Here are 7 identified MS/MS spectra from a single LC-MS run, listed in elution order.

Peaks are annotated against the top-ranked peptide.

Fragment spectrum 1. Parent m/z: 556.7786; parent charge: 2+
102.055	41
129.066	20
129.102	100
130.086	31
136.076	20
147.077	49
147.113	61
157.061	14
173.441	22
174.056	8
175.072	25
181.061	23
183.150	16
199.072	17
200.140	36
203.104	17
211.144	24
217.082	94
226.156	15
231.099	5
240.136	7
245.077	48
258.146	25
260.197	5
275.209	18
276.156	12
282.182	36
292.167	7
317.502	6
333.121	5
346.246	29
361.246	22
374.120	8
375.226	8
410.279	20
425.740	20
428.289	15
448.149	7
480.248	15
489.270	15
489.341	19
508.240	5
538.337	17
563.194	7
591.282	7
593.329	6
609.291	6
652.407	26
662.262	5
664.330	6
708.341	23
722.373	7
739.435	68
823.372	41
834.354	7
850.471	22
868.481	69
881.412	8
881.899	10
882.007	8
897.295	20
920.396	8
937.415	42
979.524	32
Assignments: 147.113 = y1, 260.197 = y2, 361.246 = y3, 489.341 = y4, 652.407 = y5, 739.435 = y6, 868.481 = y7, 245.077 = b2, 374.120 = b3, 129.102 = y1-H2O, 130.086 = y1-NH3, 850.471 = y7-H2O, 425.740 = y7-H2O++, 217.082 = a2, 480.248 = internal SYKT, 508.240 = internal ESYK, 102.055 = imm E, 136.076 = imm Y
Putative peptide: DEESYKTLK - very high, 99%
Theoretical neutral mass: 1111.5397 Da
Cleavages seen: 7 of 8
Species: Homo sapiens
Observed mass: 1111.543 Da
Order taken from the database: D1-E2

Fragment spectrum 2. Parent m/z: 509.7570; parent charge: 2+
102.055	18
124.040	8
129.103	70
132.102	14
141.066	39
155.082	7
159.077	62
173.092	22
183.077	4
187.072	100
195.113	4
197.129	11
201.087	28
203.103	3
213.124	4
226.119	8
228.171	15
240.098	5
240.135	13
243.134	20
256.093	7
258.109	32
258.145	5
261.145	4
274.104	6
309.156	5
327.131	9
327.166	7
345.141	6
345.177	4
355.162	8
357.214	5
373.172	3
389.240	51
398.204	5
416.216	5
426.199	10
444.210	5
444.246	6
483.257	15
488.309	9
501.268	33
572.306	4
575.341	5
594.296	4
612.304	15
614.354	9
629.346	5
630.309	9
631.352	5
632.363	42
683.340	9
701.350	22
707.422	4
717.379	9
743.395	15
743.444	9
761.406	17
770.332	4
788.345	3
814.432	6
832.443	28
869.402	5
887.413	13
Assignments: 132.102 = y1, 261.145 = y2, 389.240 = y3, 488.309 = y4, 575.341 = y5, 632.363 = y6, 761.406 = y7, 832.443 = y8, 187.072 = b2, 258.109 = b3, 887.413 = b9, 444.210 = b9++, 243.134 = y2-H2O, 614.354 = y6-H2O, 743.395 = y7-H2O, 814.432 = y8-H2O, 240.098 = b3-H2O, 869.402 = b9-H2O, 159.077 = a2, 173.092 = internal EA-CO, 183.077 = internal EA-H2O, 201.087 = internal EA, 228.171 = internal VK, 240.135 = internal KE-H2O, 256.093 = internal EGS-H2O, 258.145 = internal KE, 274.104 = internal EGS, 345.141 = internal AEGS, 357.214 = internal VKE, 373.172 = internal EGSV, 444.246 = internal SVKE, 102.055 = imm E
Putative peptide: GEAEGSVKEI - very high, 99%
Theoretical neutral mass: 1017.4979 Da
Cleavages seen: 8 of 9
Species: Homo sapiens
Observed mass: 1017.499 Da
Order taken from the database: G1-E2

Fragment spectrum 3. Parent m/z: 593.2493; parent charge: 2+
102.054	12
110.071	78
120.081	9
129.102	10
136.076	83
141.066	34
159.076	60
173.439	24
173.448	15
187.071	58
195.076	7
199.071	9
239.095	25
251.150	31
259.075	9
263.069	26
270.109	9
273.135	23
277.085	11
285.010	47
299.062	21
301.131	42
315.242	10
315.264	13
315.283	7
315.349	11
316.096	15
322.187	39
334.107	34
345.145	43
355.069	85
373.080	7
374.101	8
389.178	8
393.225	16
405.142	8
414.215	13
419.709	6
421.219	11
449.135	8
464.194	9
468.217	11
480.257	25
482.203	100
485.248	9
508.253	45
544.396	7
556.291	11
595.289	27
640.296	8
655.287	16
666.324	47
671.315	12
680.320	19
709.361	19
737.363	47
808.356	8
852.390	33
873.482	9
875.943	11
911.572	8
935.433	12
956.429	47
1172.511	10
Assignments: 345.145 = y2, 482.203 = y3, 595.289 = y4, 666.324 = y5, 737.363 = y6, 852.390 = y7, 187.071 = b2, 334.107 = b3, 449.135 = b4, 464.194 = y3-H2O, 935.433 = y8-CH4SO, 270.109 = b3-CH4SO, 316.096 = b3-H2O, 640.296 = b7-CH4SO, 159.076 = a2, 251.150 = internal LH, 259.075 = internal EM(ox)-H2O, 263.069 = internal M(ox)D, 273.135 = internal HY-CO, 277.085 = internal EM(ox), 301.131 = internal HY, 322.187 = internal ALH, 393.225 = internal AALH, 405.142 = internal M(ox)DAA, 414.215 = internal LHY, 485.248 = internal ALHY, 102.054 = imm E, 110.071 = imm H, 136.076 = imm Y
Putative peptide: GEM(ox)DAALHYY - very high, 99%
Theoretical neutral mass: 1184.4808 Da
Cleavages seen: 7 of 9
Species: Homo sapiens
Observed mass: 1184.484 Da
Order taken from the database: G1-E2

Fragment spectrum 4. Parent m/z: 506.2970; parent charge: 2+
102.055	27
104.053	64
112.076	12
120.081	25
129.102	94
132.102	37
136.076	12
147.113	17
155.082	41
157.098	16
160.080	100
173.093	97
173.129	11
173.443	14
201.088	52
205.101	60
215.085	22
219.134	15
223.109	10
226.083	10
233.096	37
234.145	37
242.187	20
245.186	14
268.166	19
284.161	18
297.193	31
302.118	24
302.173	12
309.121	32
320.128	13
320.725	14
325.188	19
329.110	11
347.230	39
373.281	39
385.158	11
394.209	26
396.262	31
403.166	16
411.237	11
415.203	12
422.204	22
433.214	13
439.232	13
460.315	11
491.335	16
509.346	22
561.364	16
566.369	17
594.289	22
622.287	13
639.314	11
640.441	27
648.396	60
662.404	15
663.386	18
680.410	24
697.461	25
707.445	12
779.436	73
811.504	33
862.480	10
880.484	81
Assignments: 132.102 = y1, 245.186 = y2, 373.281 = y3, 640.441 = y6, 320.725 = y6++, 697.461 = y7, 811.504 = y8, 201.088 = b2, 639.314 = b7, 880.484 = b9, 622.287 = b7-NH3, 862.480 = b9-H2O, 173.093 = a2, 268.166 = internal PGI, 325.188 = internal GPGI, 396.262 = internal PGIK, 509.346 = internal PGIKI, 102.055 = imm E
Putative peptide: AENGPGIKII - very high, 99%
Theoretical neutral mass: 1010.5760 Da
Cleavages seen: 6 of 9
Species: Homo sapiens
Observed mass: 1010.579 Da
Order taken from the database: A1-E2, P5-I7

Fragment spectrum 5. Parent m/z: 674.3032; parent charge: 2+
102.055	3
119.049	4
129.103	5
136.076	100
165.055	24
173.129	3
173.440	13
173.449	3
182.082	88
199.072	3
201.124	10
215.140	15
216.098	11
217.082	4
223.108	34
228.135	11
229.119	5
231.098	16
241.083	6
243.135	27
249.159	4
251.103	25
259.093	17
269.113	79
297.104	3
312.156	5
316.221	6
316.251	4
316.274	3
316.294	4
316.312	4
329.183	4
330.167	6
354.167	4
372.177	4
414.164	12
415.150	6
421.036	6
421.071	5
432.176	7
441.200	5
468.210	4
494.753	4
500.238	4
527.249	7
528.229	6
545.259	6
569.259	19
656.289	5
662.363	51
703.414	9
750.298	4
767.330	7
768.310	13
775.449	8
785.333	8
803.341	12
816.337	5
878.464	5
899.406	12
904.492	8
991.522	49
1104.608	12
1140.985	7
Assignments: 182.082 = y1, 269.113 = y2, 432.176 = y3, 545.259 = y4, 259.093 = b2, 372.177 = b3, 803.341 = b7, 251.103 = y2-H2O, 414.164 = y3-H2O, 527.249 = y4-H2O, 241.083 = b2-H2O, 354.167 = b3-H2O, 468.210 = b4-H2O, 569.259 = b5-H2O, 785.333 = b7-H2O, 899.406 = b8-NH3, 102.055 = a1, 231.098 = a2, 199.072 = internal TD-H2O, 201.124 = internal DL-CO, 215.140 = internal EL-CO, 216.098 = internal NT, 217.082 = internal TD, 228.135 = internal LN, 229.119 = internal DL, 243.135 = internal EL, 312.156 = internal TDL-H2O, 329.183 = internal LNT, 330.167 = internal TDL, 136.076 = imm Y
Putative peptide: EELNTTDLYSY - very high, 99%
Theoretical neutral mass: 1346.5878 Da
Cleavages seen: 6 of 10
Species: Homo sapiens
Observed mass: 1346.592 Da
Order taken from the database: N4-D7

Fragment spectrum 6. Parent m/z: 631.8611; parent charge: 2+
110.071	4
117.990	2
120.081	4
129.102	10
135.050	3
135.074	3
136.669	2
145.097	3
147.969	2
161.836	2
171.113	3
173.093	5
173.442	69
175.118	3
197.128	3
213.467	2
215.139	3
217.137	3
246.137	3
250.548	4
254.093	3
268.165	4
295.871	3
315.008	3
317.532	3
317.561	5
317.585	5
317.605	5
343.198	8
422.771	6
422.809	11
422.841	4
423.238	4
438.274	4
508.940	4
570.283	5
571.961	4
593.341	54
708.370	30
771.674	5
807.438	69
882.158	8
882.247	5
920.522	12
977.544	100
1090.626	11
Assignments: 175.118 = y1, 423.238 = y3, 593.341 = y5, 708.370 = y6, 807.438 = y7, 920.522 = y8, 977.544 = y9, 1090.626 = y10, 173.093 = b2, 343.198 = b4, 268.165 = b3-H2O, 438.274 = b5-H2O, 145.097 = a2, 171.113 = internal IG, 197.128 = internal TI-H2O, 215.139 = internal TI, 120.081 = imm F
Putative peptide: ATIGIVDGIFTR - very high, 99%
Theoretical neutral mass: 1261.7030 Da
Cleavages seen: 8 of 11
Species: Homo sapiens
Observed mass: 1261.708 Da
Order taken from the database: A1-T2, G8-I9, F10-T11

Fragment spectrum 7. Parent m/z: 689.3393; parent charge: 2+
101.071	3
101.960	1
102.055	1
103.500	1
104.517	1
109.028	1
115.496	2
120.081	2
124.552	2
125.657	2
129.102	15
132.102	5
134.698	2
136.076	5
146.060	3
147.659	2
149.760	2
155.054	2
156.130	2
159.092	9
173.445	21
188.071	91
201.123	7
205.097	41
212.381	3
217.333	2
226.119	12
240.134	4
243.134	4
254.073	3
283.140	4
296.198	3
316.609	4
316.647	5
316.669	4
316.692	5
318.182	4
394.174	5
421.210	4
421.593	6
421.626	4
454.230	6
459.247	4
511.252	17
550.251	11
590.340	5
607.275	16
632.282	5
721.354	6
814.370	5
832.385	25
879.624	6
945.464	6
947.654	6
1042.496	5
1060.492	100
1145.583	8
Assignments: 205.097 = y1, 318.182 = y2, 421.210 = b3, 550.251 = b4, 607.275 = b5, 832.385 = b7, 945.464 = b8, 1060.492 = b9, 240.134 = b2-H2O, 814.370 = b7-H2O, 1042.496 = b9-H2O, 226.119 = internal PQ, 283.140 = internal GPQ, 454.230 = internal PQLD, 101.071 = imm Q, 102.055 = imm E, 136.076 = imm Y, 159.092 = imm W
Putative peptide: KEYEGPQLDIW - very high, 99%
Theoretical neutral mass: 1376.6612 Da
Cleavages seen: 7 of 10
Species: Homo sapiens
Observed mass: 1376.664 Da
Order taken from the database: K1-Y3, P6-Q7

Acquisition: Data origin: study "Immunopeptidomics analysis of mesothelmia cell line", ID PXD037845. The sample material stems from Homo sapiens. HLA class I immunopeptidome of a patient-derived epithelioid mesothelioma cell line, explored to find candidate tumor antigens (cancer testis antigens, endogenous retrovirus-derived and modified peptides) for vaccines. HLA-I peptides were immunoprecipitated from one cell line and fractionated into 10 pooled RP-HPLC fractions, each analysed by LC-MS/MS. A protease was not used on the sample before the peptides were measured. Source instrument: Orbitrap Fusion.